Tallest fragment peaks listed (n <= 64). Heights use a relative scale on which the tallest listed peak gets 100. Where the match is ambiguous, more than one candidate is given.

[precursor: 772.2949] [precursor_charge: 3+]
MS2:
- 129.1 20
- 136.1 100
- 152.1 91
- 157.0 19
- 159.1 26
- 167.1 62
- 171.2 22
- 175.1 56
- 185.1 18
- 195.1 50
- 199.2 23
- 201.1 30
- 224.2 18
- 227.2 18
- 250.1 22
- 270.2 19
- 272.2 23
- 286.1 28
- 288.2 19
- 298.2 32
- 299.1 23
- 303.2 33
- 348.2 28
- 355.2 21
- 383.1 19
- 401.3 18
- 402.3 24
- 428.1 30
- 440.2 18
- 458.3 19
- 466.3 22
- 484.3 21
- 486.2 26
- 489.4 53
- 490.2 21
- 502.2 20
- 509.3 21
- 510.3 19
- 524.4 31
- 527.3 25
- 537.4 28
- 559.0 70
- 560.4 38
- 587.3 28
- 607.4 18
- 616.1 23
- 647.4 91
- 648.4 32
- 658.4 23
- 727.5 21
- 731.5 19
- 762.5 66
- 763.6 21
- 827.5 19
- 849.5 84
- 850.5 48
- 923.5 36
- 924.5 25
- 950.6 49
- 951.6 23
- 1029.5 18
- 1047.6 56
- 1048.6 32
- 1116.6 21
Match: MS(+79.97)PMGTASGSNS(+79.97)PTSDSASVQR
Certainty: 0.75
Close rivals: MS(+79.97)PMGTASGS(+79.97)NSPTSDSASVQR 0.05; MS(+79.97)PMGTAS(+79.97)GSNSPTSDSASVQR 0.05
These differ only in where the modification sits.
Taxon: Mus musculus
Labelled peaks (best match): 175.1: y1, 201.1: b2-H3PO4, 298.2: b3-H3PO4, 303.2: y2, 402.3: y3, 486.2: b5-H3PO4, 489.4: y4, 490.2: y4 isotope, 502.2: b11-H3PO4²⁺, 509.3: b4-H2O, 524.4: y10²⁺, 527.3: b4, 559.0: y11-H3PO4²⁺, 560.4: y5, 587.3: b6-H3PO4, 616.1: y12-H3PO4²⁺, 647.4: y6, 648.4: y6 isotope, 658.4: b7-H3PO4, 731.5: y15-H3PO4²⁺, 762.5: y7, 763.6: y7 isotope, 849.5: y8, 850.5: y8 isotope, 950.6: y9, 951.6: y9 isotope, 1029.5: y10-H2O, 1047.6: y10, 1048.6: y10 isotope, 1116.6: y11-H3PO4

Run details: Sample from Mus musculus. Spectra from Orbitrap Fusion Lumos. Expect fragment mass errors of up to 0.5 m/z.